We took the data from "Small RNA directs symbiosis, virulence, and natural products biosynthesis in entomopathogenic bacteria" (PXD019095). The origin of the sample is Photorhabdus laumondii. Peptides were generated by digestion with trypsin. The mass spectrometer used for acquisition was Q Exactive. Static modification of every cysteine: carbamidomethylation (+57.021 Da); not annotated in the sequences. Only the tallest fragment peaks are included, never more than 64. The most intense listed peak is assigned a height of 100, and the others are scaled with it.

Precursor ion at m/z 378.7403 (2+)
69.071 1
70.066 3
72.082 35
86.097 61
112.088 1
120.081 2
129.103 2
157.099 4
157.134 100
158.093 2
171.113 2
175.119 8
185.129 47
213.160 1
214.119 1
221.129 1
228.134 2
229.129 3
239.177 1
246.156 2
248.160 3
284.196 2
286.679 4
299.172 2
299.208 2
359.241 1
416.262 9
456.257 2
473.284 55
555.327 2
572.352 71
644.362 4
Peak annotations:
175.119 → y1 +R
246.156 → y2 +A
359.241 → y3 +L
416.262 → y4 +G
473.284 → y5 +G
572.352 → y6 +V
286.679 → y6^2
185.129 → b2 +AI
284.196 → b3 +V
158.093 → y1-NH3
229.129 → y2-NH3
456.257 → y5-NH3
555.327 → y6-NH3
157.134 → a2
129.103 → VG-CO internal
157.099 → VG internal
171.113 → GL internal
213.160 → IV internal
214.119 → VGG internal
228.134 → GGL internal
299.172 → GGLA internal
72.082 → imm. V
86.097 → imm. L/I
112.088 → imm. R-NH3
Peptide: AIVGGLAR
How sure: 99%
Modified residues: none
Molecular formula: C33H61N11O9
Calculated monoisotopic mass: 755.4654 Da
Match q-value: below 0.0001
Protein match: Acetyl-coenzyme A carboxylase carboxyl transferase subunit alpha (accA, Q7N8N1)
Observed mass: 755.466 Da
Residues whose order the peaks leave open: A1-I2